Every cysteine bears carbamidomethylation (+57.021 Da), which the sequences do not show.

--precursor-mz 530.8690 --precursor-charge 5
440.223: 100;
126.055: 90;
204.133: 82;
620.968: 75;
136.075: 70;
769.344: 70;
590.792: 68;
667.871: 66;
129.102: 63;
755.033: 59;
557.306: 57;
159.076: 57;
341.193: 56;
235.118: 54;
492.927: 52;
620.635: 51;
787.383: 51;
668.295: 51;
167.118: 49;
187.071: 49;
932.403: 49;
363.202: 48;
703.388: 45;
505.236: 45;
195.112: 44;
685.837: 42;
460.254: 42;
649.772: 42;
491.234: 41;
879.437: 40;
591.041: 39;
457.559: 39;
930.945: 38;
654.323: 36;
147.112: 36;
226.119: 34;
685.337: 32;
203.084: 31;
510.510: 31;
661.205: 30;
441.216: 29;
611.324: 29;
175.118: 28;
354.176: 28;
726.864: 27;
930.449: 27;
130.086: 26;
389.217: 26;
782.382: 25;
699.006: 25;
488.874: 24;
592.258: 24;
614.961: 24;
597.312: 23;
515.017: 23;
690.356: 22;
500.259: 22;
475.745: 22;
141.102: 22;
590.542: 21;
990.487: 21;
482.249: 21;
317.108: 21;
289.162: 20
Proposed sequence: PPPPPAPHPQQHPQQHPQNQAHGK
Assignment confidence: fairly confident, 90%
Formula: C117H172N40O32
Calculated monoisotopic mass: 2649.3061 Da
Precursor mass error: +0.9 ppm
Bond coverage: 11 of 23
Precursor neutral mass: 2649.309 Da
Residues the ladder does not order: P5-A6, P7-H8, P9-H12, P13-H16, N19-A21
Labelled peaks:
147.11,y1
204.13,y2
341.19,y3
654.32,y6
782.38,y7
879.44,y8
440.22,y8^2
685.34,y12^2
930.45,y16^2
620.64,y16^3
195.11,b2
389.22,b4
557.31,b6
129.10,y1-H2O
130.09,y1-NH3
500.26,b10-NH3^2
990.49,b18-NH3^2
167.12,a2
354.18,PQQ internal
363.20,PPPA internal
460.25,PPPPA internal
491.23,HPQQ internal
597.31,PPPAPH internal
620.97,y16^3 13C
685.84,y12^2 13C
930.95,y16^2 13C

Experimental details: Source organism: Homo sapiens. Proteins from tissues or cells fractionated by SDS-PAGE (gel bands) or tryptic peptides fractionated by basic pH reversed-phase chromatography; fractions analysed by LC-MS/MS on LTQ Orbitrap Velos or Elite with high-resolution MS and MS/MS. Conditions of this sample: clinical group: histologically normal; time: fetal; material: testis; extract: basic reversed-phase peptide fractionation; method: basic reversed-phase fractionation, LTQ Orbitrap Elite; fraction: 28. Ions fragmented via HCD.